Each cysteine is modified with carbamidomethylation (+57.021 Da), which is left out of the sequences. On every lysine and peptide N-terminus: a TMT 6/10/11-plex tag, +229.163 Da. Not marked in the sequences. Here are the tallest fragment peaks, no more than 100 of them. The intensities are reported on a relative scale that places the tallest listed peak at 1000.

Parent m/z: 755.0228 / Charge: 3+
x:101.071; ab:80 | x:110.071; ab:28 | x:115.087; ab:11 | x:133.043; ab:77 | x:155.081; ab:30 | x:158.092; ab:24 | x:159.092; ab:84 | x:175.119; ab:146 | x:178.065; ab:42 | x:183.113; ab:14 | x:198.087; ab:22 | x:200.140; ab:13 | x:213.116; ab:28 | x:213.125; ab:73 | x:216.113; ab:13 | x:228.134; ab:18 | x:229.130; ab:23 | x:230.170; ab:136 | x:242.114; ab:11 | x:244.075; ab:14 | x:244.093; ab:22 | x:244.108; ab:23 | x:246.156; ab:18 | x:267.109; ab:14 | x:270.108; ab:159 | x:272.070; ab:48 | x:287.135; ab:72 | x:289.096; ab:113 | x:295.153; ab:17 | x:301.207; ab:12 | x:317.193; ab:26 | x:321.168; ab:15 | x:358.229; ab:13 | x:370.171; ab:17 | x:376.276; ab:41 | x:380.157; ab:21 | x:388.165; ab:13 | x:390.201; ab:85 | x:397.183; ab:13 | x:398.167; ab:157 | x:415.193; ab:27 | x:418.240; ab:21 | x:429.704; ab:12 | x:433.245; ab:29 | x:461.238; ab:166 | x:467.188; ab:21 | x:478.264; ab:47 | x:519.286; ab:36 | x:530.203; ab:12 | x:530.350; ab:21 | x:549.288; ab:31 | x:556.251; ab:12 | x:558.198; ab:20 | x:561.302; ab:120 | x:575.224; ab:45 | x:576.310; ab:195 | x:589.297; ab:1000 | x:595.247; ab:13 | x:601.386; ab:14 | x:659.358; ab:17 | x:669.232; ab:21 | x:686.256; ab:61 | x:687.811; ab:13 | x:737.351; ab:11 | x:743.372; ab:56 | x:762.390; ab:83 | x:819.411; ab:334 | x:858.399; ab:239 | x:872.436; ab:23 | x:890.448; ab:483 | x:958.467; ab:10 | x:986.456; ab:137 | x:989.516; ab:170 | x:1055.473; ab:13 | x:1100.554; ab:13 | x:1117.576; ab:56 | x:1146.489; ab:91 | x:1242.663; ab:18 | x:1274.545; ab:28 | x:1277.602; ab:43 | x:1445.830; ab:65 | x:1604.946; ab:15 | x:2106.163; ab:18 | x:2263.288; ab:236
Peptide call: CAQPGDQCQVAGWGTTAAR
Est. probability: 99%
Not ruled out: none found
PTMs: only the fixed ones; Molecular formula: C90[13C]4H148N29[15N]O31S2; Precursor mass error: -0.3 ppm; Explained intensity: 79%; Taxon: Homo sapiens; Observed mass: 2262.047 Da; Order not shown by the fragments: P4-G5
Labelled peaks: 101.07 = Q immonium, 133.04 = C(cam) immonium, 155.08 = internal PG, 158.09 = y1-NH3+, 159.09 = W immonium, 175.12 = y1+, 200.14 = internal QV-CO, 216.11 = internal GW-CO, 228.13 = internal QV, 229.13 = y2-NH3+, 230.17 = intact tag, 244.09 = internal DQ, 244.11 = internal GW, 246.16 = y2+, 270.11 = internal PGD, 289.10 = internal QC, 317.19 = y3+, 388.17 = internal CQV, 390.20 = b1+, 398.17 = internal QPGD, 418.24 = y4+, 433.25 = a2+, 461.24 = b2+, 519.29 = y5+, 558.20 = internal PGDQC, 561.30 = a3+, 576.31 = y6+, 589.30 = b3+, 686.26 = internal PGDQCQ, 743.37 = b5+, 762.39 = y7+, 819.41 = y8+, 858.40 = b6+, 872.44 = y9-H2O+, 890.45 = y9+, 958.47 = a7+, 986.46 = b7+, 989.52 = y10+, 1100.55 = y11-NH3+, 1117.58 = y11+, 1146.49 = b8+, 1274.55 = b9+, 1277.60 = y12+

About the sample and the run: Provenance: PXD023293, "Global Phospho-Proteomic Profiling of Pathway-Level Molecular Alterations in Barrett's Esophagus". Sampled organism(s): Homo sapiens. Recorded for this sample: material: esophageal biopsy; multiplexed: Barrett's esophagus, paired adjacent normal and non-Barrett's control biopsies. Proteolysis was carried out with trypsin. Instrument | Q Exactive HF-X. Peaks come from MaxQuant's processed lists, in which most multiply charged fragments are given as 1+.